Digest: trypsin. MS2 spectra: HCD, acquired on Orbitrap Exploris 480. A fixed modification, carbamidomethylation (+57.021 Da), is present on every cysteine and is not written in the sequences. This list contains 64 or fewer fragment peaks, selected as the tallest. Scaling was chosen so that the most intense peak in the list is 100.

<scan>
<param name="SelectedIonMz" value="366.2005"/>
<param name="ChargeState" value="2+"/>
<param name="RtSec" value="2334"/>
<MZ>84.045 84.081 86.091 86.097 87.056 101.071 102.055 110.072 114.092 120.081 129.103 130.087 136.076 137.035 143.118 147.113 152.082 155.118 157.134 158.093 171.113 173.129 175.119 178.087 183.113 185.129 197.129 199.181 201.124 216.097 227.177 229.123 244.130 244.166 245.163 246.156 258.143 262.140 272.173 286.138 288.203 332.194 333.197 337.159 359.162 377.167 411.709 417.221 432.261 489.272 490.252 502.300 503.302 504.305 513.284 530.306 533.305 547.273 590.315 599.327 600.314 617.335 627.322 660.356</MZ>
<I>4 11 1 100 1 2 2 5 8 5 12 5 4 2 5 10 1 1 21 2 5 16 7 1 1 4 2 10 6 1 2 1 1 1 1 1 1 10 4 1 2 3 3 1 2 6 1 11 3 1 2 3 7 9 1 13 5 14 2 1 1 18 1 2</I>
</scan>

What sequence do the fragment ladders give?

Precursor m/z = 366.2005, charge = 2+, neutral mass = 730.386 Da.

The y series goes from the C-terminus, and its starting value is water plus a proton (19.018):
y1 147.113: +128.095 = K
y2 262.140: +115.027 = D
y3 377.167: +115.027 = D
y4 490.252: +113.085 = L/I
y5 547.273: +57.021 = G
y6 660.356: +113.083 = L/I
Delta mass, final y ion to intact peptide (MH+): 71.04 = A

The matching peptide is ALGIDDK; 730.386 Da is its calculated mass. Telling L from I takes more than these masses.

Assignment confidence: confident, 99%
Fragment assignments: 84.08 immonium K-NH3, 86.10 immonium L/I, 129.10 y1-H2O, 130.09 y1-NH3, 143.12 internal LG-CO, 147.11 y1, 157.13 a2, 171.11 internal LG, 185.13 b2, 244.13 y2-H2O, 262.14 y2, 286.14 internal GID, 377.17 y3, 490.25 y4, 547.27 y5, 660.36 y6